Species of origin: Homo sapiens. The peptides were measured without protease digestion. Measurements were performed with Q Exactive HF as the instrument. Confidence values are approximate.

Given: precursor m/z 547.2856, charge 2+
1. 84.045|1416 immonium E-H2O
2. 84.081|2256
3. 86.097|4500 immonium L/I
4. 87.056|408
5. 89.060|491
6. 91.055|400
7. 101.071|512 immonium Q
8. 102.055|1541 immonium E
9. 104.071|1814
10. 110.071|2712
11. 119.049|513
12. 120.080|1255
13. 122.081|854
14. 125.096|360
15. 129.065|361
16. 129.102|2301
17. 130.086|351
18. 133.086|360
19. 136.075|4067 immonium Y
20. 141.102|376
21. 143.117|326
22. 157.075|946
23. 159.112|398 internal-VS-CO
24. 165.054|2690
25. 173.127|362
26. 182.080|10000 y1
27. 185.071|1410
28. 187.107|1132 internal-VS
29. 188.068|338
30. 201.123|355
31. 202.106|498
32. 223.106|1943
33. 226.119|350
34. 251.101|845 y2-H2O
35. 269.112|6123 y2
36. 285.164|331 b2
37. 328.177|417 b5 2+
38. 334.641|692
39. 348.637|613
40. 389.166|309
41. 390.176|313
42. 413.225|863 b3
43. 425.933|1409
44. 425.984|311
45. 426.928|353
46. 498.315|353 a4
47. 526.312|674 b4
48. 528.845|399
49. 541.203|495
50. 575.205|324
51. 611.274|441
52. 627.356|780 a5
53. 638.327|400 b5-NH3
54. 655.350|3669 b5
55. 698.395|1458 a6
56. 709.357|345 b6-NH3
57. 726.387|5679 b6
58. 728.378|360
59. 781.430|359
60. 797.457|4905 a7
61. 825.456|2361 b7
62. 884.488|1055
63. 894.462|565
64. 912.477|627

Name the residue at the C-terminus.
Y, that is, tyrosine.

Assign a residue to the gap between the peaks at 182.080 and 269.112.
Subtraction gives 87.032, which matches the residue mass of serine (S) (87.032).

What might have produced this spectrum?
- RQQLEAVSY: 99%

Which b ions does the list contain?
b2, b3, b4, b5, b6 and b7.

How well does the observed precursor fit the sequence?
The theoretical m/z is 547.2855, which gives an error of +0.3 ppm.

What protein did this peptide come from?
Renalase (RNLS, Q5VYX0), residues 182 to 190.

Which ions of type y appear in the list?
y1 and y2.